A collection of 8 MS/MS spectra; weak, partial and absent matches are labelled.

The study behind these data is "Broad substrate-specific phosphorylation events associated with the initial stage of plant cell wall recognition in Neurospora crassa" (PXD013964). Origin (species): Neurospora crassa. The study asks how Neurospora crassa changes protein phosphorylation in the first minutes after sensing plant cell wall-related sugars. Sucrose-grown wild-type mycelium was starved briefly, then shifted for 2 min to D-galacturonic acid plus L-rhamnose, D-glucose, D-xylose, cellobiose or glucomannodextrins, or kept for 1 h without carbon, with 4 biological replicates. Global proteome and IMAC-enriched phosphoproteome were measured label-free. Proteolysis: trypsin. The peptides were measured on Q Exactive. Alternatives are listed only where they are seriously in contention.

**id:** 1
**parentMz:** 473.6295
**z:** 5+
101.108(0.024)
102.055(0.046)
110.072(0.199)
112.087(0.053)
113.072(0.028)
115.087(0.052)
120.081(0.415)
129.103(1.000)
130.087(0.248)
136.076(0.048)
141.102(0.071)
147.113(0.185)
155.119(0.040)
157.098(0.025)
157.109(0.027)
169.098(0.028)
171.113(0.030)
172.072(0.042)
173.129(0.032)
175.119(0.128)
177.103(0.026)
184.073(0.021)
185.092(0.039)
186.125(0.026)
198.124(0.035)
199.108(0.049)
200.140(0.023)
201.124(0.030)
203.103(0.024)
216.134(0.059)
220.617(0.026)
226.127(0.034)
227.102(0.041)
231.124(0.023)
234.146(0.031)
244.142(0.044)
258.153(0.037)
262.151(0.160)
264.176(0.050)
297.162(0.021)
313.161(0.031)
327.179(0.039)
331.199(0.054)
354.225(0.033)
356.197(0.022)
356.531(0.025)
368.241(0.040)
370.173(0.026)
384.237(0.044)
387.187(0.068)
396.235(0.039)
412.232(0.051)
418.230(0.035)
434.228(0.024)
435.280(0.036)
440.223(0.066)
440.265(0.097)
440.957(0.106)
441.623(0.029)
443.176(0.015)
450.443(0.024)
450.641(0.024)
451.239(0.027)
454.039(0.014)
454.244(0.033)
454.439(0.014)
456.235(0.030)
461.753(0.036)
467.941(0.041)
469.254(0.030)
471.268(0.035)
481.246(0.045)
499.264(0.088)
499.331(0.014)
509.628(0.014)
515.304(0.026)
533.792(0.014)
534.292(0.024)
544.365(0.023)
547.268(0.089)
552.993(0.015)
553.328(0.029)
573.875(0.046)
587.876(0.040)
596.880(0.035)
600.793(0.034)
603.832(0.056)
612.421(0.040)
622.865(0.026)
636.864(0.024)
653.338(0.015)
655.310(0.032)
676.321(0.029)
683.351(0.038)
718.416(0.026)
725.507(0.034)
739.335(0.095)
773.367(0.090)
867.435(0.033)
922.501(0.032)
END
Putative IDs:
1. RSS(ph)VSKPARDPSDKPEESPSK	75%
2. RS(ph)SVSKPARDPSDKPEESPSK	10%
3. RSSVS(ph)KPARDPSDKPEESPSK	10%
Identified fragments (best match):
147.11,y1+
234.15,y2+
331.20,y3+
418.23,y4+
547.27,y5+
676.32,y6+
773.37,y7+
387.19,y7++
451.24,y8++
600.79,y11++
244.14,b2+
129.10,y1-H2O+
130.09,y1-NH3+
216.13,y2-H2O+
157.10,y3-H2O++
226.13,b2-H2O+
313.16,b3-H3PO4+
412.23,b4-H3PO4+
499.26,b5-H3PO4+
533.79,b10-H3PO4++
683.35,b13-H3PO4++
454.04,prec-H3PO4^5
443.18,int. PEES
101.11,imm(K)
102.06,imm(E)
112.09,imm(R-NH3)
454.24,prec-H3PO4^5 M+1

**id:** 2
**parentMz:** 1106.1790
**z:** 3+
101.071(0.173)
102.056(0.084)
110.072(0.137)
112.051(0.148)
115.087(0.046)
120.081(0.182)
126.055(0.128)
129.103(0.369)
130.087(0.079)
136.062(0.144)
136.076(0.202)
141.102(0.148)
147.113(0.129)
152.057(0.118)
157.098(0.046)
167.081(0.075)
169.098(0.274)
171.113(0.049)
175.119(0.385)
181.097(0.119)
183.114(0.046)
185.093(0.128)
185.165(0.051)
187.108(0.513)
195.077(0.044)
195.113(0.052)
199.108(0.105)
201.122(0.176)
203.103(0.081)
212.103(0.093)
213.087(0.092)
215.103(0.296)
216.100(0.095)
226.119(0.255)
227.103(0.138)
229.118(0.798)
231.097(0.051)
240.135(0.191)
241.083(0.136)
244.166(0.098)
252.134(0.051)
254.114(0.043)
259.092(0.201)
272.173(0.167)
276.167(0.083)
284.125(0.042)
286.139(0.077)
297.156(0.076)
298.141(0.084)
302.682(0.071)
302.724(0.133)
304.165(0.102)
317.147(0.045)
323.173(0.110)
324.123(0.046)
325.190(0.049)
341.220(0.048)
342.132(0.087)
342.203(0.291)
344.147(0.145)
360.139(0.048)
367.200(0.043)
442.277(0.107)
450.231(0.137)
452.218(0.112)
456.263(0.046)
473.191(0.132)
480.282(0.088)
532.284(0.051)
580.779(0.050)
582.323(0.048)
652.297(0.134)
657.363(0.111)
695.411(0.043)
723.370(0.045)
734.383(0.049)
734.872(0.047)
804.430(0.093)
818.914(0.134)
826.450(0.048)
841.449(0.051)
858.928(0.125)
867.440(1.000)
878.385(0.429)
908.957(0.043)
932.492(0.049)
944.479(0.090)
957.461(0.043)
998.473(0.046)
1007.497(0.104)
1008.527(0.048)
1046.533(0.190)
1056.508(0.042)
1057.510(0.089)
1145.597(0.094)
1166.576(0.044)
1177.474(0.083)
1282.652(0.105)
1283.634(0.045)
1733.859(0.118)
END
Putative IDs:
1. DVEETSQVNSLEAT(ph)PPQEHVNQFSQGPLR	95%
Molecular formula: C137H215N40O54P; Calculated monoisotopic mass: 3315.5045 Da
Identified fragments:
175.12,y1+
442.28,y4+
657.36,y6+
804.43,y7+
932.49,y8+
1046.53,y9+
1145.60,y10+
1282.65,y11+
818.91,y14++
1733.86,y15+
867.44,y15++
215.10,b2+
344.15,b3+
473.19,b4+
858.93,y15-NH3++
908.96,y16-H3PO4++
944.48,y17-H3PO4++
187.11,a2+
317.15,int. TSQ
323.17,int. PPQ
342.13,int. EET-H2O
360.14,int. EET
101.07,imm(Q)
102.06,imm(E)
110.07,imm(H)
120.08,imm(F)

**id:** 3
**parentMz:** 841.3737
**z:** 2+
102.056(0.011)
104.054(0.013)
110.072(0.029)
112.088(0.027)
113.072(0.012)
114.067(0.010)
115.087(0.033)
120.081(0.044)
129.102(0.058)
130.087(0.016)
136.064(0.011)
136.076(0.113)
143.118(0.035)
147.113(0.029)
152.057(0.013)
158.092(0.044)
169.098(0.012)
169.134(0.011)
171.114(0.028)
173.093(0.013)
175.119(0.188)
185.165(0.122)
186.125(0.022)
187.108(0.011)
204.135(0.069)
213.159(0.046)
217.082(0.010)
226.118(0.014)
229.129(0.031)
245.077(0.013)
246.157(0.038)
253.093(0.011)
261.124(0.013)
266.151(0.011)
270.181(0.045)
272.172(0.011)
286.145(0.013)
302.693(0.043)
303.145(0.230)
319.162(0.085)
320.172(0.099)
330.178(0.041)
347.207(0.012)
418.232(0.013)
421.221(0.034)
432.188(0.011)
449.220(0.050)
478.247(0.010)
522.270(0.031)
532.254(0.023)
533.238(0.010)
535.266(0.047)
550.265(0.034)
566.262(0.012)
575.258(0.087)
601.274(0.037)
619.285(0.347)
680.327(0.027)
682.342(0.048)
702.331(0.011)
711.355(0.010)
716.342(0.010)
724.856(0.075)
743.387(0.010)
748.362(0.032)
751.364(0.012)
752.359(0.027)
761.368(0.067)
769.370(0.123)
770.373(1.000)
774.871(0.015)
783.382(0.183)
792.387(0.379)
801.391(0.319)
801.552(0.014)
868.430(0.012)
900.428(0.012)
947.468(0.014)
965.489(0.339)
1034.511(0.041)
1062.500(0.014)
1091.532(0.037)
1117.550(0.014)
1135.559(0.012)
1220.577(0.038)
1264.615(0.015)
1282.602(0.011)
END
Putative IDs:
1. YRETS(ph)PVSFGMTAR	99%
Molecular formula: C69H109N20O25PS; Calculated monoisotopic mass: 1680.7331 Da
Identified fragments:
175.12,y1+
246.16,y2+
347.21,y3+
478.25,y4+
535.27,y5+
682.34,y6+
769.37,y7+
868.43,y8+
965.49,y9+
320.17,b2+
449.22,b3+
550.27,b4+
158.09,y1-NH3+
229.13,y2-NH3+
330.18,y3-NH3+
751.36,y7-H2O+
947.47,y9-H2O+
1034.51,y10-H3PO4+
1135.56,y11-H3PO4+
1264.62,y12-H3PO4+
303.15,b2-NH3+
432.19,b3-NH3+
532.25,b4-H2O+
533.24,b4-NH3+
619.29,b5-H3PO4+
716.34,b6-H3PO4+
421.22,a3+
522.27,a4+
792.39,prec-H3PO4++
169.10,int. VS-H2O
173.09,int. TA
187.11,int. VS
102.06,imm(E)
104.05,imm(M)
112.09,imm(R-NH3)
120.08,imm(F)
136.08,imm(Y)

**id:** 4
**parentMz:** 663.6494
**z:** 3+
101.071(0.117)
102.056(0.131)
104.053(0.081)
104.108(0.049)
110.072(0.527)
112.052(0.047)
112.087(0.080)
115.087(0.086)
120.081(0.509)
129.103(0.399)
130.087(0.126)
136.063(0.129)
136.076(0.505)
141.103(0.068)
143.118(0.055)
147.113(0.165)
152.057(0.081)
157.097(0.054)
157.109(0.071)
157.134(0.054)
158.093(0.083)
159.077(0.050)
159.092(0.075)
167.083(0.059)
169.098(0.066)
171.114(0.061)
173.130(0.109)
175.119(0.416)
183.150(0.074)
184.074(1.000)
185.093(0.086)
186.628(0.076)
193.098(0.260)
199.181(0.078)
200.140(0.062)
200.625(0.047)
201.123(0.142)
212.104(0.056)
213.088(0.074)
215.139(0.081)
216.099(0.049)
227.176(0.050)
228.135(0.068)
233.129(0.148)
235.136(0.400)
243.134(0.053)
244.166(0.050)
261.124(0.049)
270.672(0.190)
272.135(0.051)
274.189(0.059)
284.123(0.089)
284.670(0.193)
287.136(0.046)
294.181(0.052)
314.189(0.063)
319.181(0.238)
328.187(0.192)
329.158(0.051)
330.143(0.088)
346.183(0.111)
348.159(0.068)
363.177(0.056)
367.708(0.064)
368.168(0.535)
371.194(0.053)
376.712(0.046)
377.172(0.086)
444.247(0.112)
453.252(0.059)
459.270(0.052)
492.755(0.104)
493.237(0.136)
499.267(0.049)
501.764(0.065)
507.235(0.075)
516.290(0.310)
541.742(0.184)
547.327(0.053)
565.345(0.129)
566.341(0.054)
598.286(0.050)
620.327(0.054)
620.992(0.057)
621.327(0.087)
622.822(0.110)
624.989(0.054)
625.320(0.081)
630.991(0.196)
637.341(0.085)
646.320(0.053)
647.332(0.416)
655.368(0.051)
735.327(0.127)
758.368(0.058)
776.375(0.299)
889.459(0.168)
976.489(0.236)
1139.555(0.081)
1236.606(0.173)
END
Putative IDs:
1. RRSS(ph)VSPYSLEMGLGNR	85%
2. RRS(ph)SVSPYSLEMGLGNR	15%
Molecular formula: C79H134N27O29PS; Calculated monoisotopic mass: 1987.9299 Da; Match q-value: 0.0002
Identified fragments (best match):
175.12,y1+
346.18,y3+
459.27,y4+
516.29,y5+
647.33,y6+
776.38,y7+
889.46,y8+
976.49,y9+
1139.56,y10+
1236.61,y11+
157.11,b2++
200.63,b3++
284.12,b4++
377.17,b6++
507.24,b8++
158.09,y1-NH3+
272.14,y2-NH3+
329.16,y3-NH3+
499.27,y5-NH3+
758.37,y7-H2O+
235.14,b4-H3PO4++
284.67,b5-H3PO4++
655.37,b6-H3PO4+
735.33,b6-H2O+
328.19,b6-H3PO4++
368.17,b6-H2O++
376.71,b7-H3PO4++
501.76,b9-H3PO4++
541.74,b9-H2O++
598.29,b10-H2O++
622.82,b11-H3PO4++
630.99,prec-H3PO4+++
143.12,int. GL-CO
157.10,int. SP-CO
167.08,int. SP-H2O
171.11,int. GL
173.13,int. SL-CO
185.09,int. SP
201.12,int. SL
215.14,int. LE-CO
228.14,int. GLG
233.13,int. PY-CO
243.13,int. LE
261.12,int. PY
330.14,int. SPY-H2O
348.16,int. SPY
102.06,imm(E)
104.05,imm(M)
112.09,imm(R-NH3)
136.08,imm(Y)

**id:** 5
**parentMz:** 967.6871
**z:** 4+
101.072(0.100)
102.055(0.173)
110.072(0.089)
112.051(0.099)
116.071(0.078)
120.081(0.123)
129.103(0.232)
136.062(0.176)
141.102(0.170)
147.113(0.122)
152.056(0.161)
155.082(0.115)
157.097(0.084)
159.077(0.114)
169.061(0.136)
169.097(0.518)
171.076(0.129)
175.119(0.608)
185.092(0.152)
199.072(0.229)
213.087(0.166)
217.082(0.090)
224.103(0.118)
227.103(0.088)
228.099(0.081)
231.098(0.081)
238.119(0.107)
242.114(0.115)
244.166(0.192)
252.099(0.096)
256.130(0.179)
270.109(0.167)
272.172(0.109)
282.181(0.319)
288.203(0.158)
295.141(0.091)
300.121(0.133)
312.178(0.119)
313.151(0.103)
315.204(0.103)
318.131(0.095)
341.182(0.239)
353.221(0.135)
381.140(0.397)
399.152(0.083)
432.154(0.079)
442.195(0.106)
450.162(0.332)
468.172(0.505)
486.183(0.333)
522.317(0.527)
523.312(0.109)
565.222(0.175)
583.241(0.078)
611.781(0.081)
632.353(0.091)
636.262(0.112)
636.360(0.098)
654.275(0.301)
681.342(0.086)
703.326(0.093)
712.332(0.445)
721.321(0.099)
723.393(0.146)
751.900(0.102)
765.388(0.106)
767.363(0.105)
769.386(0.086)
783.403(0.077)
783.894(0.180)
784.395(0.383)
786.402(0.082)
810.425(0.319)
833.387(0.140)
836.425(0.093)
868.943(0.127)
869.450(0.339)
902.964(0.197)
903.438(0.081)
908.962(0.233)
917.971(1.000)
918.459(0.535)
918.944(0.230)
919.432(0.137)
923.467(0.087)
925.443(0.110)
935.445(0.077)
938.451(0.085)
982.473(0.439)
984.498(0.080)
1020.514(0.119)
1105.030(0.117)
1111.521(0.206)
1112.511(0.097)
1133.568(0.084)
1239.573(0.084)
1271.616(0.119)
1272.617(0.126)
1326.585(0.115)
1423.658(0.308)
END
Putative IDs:
1. (pyro)-QGTESPALATSST(ph)PDKPASLAAGNEPSQEGDSSNPHIR	35%
2. (pyro)-QGTESPALATS(ph)STPDKPASLAAGNEPSQEGDSSNPHIR	20%
3. (pyro)-QGTESPALATSS(ph)TPDKPASLAAGNEPSQEGDSSNPHIR	15%
4. (pyro)-QGTESPALAT(ph)SSTPDKPASLAAGNEPSQEGDSSNPHIR	15%
Identified fragments (best match):
175.12,y1+
288.20,y2+
522.32,y4+
636.36,y5+
723.39,y6+
810.43,y7+
925.44,y8+
982.47,y9+
1111.52,y10+
1239.57,y11+
1423.66,y13+
712.33,y13++
169.06,b2+
270.11,b3+
399.15,b4+
486.18,b5+
583.24,b6+
654.28,b7+
767.36,b8+
611.78,y11-NH3++
703.33,y13-H2O++
252.10,b3-H2O+
381.14,b4-H2O+
468.17,b5-H2O+
565.22,b6-H2O+
636.26,b7-H2O+
242.11,a3+
238.12,int. SPA-H2O
256.13,int. SPA
282.18,int. PAL
295.14,int. PSQ-H2O
300.12,int. TES-H2O
313.15,int. PSQ
318.13,int. TES
341.18,int. PDK
353.22,int. PALA
442.20,int. EPSQ
101.07,imm(Q)
102.06,imm(E)
110.07,imm(H)

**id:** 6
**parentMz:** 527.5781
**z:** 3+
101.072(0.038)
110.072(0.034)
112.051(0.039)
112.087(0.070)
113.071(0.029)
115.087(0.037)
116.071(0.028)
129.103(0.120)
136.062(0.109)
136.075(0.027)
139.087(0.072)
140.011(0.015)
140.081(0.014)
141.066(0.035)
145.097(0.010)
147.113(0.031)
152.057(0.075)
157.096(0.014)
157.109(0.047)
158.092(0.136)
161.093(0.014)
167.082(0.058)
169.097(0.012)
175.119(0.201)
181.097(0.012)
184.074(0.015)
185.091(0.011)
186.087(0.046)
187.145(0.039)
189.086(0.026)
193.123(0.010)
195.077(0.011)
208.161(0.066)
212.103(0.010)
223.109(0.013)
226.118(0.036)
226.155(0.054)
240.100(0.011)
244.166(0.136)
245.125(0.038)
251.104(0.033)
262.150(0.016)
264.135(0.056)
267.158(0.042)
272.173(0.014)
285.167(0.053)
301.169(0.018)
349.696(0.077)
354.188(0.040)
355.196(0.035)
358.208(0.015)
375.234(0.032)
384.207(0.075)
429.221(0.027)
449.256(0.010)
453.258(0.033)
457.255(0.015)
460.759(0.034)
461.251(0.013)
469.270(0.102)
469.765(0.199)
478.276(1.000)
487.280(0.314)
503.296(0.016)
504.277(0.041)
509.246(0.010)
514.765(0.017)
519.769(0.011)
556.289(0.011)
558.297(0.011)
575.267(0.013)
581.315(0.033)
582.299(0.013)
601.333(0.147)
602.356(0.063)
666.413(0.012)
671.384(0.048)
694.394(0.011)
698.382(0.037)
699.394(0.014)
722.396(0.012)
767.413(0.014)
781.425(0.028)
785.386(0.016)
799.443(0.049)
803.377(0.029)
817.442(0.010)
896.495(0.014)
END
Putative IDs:
1. NAVST(ph)PKVESDEPK	80%
2. NAVS(ph)TPKVESDEPK	5%
Identified fragments (best match):
147.11,y1+
244.17,y2+
575.27,y5+
803.38,y7+
514.77,y9++
186.09,b2+
129.10,y1-H2O+
226.16,y2-H2O+
355.20,y3-H2O+
556.29,y10-H3PO4++
158.09,a2+

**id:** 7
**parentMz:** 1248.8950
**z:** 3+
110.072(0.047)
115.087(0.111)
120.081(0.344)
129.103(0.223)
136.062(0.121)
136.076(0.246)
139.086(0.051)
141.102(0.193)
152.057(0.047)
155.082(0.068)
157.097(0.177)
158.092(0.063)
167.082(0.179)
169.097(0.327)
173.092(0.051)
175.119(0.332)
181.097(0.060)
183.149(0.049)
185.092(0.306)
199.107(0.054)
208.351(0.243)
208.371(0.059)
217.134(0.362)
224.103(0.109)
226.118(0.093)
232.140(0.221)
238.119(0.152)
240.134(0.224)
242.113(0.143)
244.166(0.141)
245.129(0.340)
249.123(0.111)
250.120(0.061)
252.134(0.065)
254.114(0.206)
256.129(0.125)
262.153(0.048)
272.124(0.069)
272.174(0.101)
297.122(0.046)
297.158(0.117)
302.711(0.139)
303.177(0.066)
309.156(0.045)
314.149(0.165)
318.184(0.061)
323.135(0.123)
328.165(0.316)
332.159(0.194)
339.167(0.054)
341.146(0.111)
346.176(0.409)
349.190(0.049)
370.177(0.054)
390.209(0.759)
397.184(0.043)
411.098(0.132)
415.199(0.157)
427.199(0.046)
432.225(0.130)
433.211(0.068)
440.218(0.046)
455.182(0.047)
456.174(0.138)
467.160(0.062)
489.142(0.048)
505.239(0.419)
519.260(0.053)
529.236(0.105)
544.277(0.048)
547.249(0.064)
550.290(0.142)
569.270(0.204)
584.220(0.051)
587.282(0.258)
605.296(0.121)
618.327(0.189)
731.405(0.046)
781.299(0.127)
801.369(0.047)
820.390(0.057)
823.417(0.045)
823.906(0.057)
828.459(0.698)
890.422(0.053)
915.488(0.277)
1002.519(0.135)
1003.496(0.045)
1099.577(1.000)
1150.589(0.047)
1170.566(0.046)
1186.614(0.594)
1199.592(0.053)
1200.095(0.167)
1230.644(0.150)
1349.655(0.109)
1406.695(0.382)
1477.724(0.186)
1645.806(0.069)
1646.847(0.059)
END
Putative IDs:
1. ATSPFTPTSPFSYGGYS(ph)PSSPAAGYSPSSPLLDSAGR	40%
2. ATSPFTPTSPFSYGGYSPSS(ph)PAAGYSPSSPLLDSAGR	20%
3. ATSPFTPTSPFS(ph)YGGYSPSSPAAGYSPSSPLLDSAGR	15%
4. ATSPFTPTS(ph)PFSYGGYSPSSPAAGYSPSSPLLDSAGR	10%
Identified fragments (best match):
175.12,y1+
232.14,y2+
303.18,y3+
390.21,y4+
505.24,y5+
618.33,y6+
731.41,y7+
828.46,y8+
915.49,y9+
1002.52,y10+
1099.58,y11+
550.29,y11++
1186.61,y12+
1349.66,y13+
1406.70,y14+
1477.72,y15+
1645.81,y17+
823.42,y17++
173.09,b2+
605.30,b6+
890.42,b9+
158.09,y1-NH3+
155.08,b2-H2O+
242.11,b3-H2O+
339.17,b4-H2O+
587.28,b6-H2O+
141.10,int. PA-CO
157.10,int. SP-CO
167.08,int. SP-H2O
169.10,int. PA
181.10,int. TP-H2O
185.09,int. SP
199.11,int. TP
217.13,int. PF-CO
238.12,int. SPA-H2O
240.13,int. PAA
245.13,int. PF
249.12,int. FT
254.11,int. PSS-H2O
256.13,int. SPA
272.12,int. PSS
297.16,int. PAAG
314.15,int. SPF-H2O
328.17,int. PFT-H2O
332.16,int. SPF
346.18,int. PFT
433.21,int. TSPF
544.28,int. PFTPT
547.25,int. PAAGYS
120.08,imm(F)
136.08,imm(Y)

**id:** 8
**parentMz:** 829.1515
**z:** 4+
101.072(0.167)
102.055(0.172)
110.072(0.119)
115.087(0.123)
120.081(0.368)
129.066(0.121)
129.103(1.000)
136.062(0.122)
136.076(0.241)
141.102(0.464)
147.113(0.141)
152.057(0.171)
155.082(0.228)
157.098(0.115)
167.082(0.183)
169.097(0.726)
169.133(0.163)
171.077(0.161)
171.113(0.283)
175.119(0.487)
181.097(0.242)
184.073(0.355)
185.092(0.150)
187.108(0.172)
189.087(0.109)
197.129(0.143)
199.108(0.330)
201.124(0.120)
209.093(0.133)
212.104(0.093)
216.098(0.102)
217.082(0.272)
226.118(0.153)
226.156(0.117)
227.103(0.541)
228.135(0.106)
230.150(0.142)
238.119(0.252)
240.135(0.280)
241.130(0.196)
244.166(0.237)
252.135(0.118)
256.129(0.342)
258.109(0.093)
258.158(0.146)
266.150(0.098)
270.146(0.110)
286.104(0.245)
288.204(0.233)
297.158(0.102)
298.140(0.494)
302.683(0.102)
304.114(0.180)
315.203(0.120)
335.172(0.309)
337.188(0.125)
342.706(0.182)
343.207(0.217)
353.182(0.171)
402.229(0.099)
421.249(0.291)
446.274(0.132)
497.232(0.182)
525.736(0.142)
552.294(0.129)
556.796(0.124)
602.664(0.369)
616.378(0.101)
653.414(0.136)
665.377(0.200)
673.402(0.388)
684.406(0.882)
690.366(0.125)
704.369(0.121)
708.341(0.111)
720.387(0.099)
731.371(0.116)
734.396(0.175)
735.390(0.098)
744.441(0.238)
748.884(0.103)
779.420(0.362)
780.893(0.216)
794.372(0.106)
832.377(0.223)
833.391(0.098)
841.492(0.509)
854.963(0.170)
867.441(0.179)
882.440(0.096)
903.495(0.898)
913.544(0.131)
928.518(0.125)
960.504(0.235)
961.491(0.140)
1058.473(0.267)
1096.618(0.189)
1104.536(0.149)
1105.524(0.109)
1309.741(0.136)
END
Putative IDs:
1. TRPNT(ph)LS(ph)PEPGPTPPTSNPAEVTKPPTLTR	85%
Molecular formula: C137H227N39O52P2; Calculated monoisotopic mass: 3312.5793 Da; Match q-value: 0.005
Identified fragments:
175.12,y1+
684.41,y6+
342.71,y6++
913.54,y8+
1309.74,y12+
854.96,y16++
903.50,y17++
602.66,y17+++
258.16,b2+
241.13,b2-NH3+
552.29,b5-H3PO4+
665.38,b6-H3PO4+
832.38,b7-H3PO4+
1058.47,b9-H3PO4+
238.12,int. GPT-H2O
252.14,int. PGP
256.13,int. GPT
298.14,int. PAE
353.18,int. PGPT
497.23,int. PPTSN
102.06,imm(E)